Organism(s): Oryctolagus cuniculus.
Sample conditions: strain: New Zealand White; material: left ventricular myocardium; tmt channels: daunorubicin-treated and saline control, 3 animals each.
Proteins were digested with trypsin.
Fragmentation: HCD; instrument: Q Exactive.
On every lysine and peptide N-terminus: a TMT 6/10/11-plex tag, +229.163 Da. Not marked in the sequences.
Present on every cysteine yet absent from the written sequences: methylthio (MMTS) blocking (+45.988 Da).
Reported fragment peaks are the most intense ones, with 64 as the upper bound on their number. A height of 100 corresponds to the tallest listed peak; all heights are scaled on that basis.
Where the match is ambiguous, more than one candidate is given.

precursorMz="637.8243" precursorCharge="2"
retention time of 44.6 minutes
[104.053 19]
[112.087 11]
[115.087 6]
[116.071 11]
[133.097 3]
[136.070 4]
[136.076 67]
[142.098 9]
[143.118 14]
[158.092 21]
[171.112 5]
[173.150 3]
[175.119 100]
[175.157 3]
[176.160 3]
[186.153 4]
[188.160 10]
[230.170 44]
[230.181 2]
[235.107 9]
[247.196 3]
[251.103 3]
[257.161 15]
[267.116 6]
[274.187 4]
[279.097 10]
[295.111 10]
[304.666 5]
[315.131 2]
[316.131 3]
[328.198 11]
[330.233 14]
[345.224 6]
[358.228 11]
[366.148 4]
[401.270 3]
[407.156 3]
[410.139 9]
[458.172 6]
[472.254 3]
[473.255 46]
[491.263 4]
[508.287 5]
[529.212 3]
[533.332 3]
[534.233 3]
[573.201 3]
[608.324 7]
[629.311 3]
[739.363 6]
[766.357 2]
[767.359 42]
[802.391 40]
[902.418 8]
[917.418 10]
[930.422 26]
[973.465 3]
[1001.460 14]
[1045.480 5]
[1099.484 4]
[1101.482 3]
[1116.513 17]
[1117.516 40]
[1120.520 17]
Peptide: QDYMYAVR
Reliability: secure
Also possible: none in contention
Mods: only the fixed ones
Elemental formula: C54[13C]4H88N13[15N]O16S
Explained intensity: 77%
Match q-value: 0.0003
Protein match: NADH dehydrogenase [ubiquinone] 1 subunit C2 (ALG8, G1SEF1)
Protein positions: 79-86
Observed mass: 1273.634 Da
Order taken from the database: Y3-M4
Explained peaks: [(104.05, "immonium M"), (112.09, "immonium R-NH3"), (136.08, "immonium Y"), (143.12, "int. AV-CO"), (158.09, "y1-NH3"), (171.11, "int. AV"), (175.12, "y1"), (230.17, "tag ion"), (235.11, "int. YA"), (251.10, "int. DY-CO"), (257.16, "y2-NH3"), (267.12, "int. YM-CO"), (274.19, "y2"), (279.10, "int. DY"), (295.11, "int. YM"), (328.20, "y3-NH3"), (330.23, "a1"), (345.22, "y3"), (358.23, "b1"), (366.15, "int. MYA"), (410.14, "int. DYM"), (458.17, "int. YMY"), (473.26, "b2"), (491.26, "y4-NH3"), (508.29, "y4"), (529.21, "int. YMYA"), (573.20, "int. DYMY"), (608.32, "a3"), (629.31, "prec-NH3++"), (739.36, "a4"), (767.36, "b4"), (802.39, "y6"), (917.42, "y7"), (930.42, "b5"), (973.47, "a6"), (1001.46, "b6")]